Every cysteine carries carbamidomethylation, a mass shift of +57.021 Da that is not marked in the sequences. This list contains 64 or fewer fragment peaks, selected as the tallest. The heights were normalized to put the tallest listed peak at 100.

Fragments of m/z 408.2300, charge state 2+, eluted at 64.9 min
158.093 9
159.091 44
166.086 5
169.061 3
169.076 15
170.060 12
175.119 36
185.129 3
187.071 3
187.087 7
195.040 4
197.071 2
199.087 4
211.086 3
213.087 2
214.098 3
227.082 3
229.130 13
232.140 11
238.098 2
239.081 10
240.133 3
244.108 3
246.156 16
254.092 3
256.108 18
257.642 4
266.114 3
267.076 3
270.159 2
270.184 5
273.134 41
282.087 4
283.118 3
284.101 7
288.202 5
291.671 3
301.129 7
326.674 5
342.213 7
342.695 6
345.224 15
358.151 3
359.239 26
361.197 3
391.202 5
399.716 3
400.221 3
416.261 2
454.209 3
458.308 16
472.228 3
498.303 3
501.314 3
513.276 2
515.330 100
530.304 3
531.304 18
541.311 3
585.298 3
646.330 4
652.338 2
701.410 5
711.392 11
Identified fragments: 175.119 y1, 246.156 y2, 359.239 y3, 458.308 y4, 515.330 y5, 701.410 y6, 301.129 b2, 358.151 b3, 158.093 y1-NH3, 229.130 y2-NH3, 342.213 y3-NH3, 498.303 y5-NH3, 342.695 y6-NH3++, 283.118 b2-H2O, 284.101 b2-NH3, 273.134 a2, 399.716 prec-NH3++, 185.129 int. IA, 244.108 int. WG, 159.091 Imm-W
Best hit: NWGVIAR
Confidence: very strong, 99%
Modifications: none
Molecular formula: C37H58N12O9
Monoisotopic mass: 814.4450 Da
Protein: Hydrolase, alpha/beta fold family (SPO2943, Q5LPA5)
Measured neutral mass: 814.445 Da
Residues the ladder does not order: none

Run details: The study's record names Alteromonas macleodii and Ruegeria pomeroyi DSS-3. The sample: strain: DSS-3; material: cells; medium: glucose + acetate. Proteins were digested with trypsin. Recorded on Orbitrap Fusion.